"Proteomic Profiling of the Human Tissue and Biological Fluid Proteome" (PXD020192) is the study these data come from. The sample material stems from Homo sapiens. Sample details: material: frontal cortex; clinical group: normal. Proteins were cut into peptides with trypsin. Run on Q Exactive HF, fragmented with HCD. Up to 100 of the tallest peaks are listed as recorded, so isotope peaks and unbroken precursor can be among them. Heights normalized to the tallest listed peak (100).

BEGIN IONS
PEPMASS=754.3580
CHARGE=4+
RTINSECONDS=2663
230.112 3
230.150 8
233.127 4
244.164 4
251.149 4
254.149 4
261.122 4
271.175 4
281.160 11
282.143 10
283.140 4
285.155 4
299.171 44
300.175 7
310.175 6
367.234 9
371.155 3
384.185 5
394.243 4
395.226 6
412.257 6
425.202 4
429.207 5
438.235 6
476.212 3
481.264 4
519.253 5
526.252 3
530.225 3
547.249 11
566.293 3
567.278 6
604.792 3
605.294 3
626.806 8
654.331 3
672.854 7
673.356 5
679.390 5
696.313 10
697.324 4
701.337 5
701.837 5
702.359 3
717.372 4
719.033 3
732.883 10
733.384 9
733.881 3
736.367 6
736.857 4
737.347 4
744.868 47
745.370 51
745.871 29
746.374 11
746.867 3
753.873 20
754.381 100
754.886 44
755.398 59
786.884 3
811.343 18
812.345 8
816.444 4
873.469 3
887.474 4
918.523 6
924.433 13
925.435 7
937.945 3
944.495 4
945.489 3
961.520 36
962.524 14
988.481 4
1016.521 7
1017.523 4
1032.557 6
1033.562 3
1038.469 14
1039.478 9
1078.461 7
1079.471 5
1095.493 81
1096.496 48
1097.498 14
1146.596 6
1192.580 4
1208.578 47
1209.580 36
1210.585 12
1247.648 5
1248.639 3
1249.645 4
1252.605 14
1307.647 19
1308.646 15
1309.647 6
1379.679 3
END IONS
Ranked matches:
#1 [+57.0215]-ATAQPPTETGESSQAEENIEAVDETKPK - 0.35
#2 something unlisted - 0.65
Precursor neutral mass: 3013.403 Da
Fragment annotation:
* 230.112 = b2
* 244.164 = y2
* 283.140 = b3-H2O
* 429.207 = b4
* 526.252 = b5
* 717.372 = y6
* 786.884 = y14(2+)
* 816.444 = y7
* 887.474 = y8
* 937.945 = y17(2+)
* 1016.521 = y9
* 1017.523 = y9 13C